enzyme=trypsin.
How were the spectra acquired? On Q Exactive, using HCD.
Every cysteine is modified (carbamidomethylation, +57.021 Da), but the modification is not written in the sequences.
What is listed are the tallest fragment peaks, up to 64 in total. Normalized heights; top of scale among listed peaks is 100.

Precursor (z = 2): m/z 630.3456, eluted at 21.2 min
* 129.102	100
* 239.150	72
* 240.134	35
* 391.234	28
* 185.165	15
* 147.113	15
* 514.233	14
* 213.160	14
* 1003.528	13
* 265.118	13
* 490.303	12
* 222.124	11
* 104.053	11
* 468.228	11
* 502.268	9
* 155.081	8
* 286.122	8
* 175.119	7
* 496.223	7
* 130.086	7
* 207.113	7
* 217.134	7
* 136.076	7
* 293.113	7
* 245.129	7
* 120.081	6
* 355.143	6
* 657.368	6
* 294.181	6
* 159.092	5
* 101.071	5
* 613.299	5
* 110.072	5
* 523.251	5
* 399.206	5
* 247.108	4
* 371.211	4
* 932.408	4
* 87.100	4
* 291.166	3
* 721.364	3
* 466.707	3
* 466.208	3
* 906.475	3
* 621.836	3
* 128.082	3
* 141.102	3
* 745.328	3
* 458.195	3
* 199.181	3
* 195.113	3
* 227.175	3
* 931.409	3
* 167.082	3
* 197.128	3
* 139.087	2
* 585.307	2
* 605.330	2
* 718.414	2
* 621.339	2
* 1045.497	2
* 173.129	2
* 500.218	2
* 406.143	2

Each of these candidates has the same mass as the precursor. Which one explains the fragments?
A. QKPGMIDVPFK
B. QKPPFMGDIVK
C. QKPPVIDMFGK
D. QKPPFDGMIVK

It is A, QKPGMIDVPFK. Counting the matched b and y ions gives 9 for A, 4 for B, 4 for C and 5 for D.

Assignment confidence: near certain
Peak labels: 101.071 a1; 104.053 immonium M; 120.081 immonium F; 129.102 y1-H2O; 130.086 y1-NH3; 147.113 y1; 239.150 b2-H2O; 240.134 b2-NH3; 286.122 int PGM; 294.181 y2; 391.234 y3; 399.206 int PGMI; 490.303 y4; 502.268 y9^2+; 514.233 int PGMID; 605.330 y5; 613.299 int PGMIDV; 621.339 p-H2O^2+; 621.836 p-NH3^2+; 718.414 y6; 906.475 y8; 1003.528 y9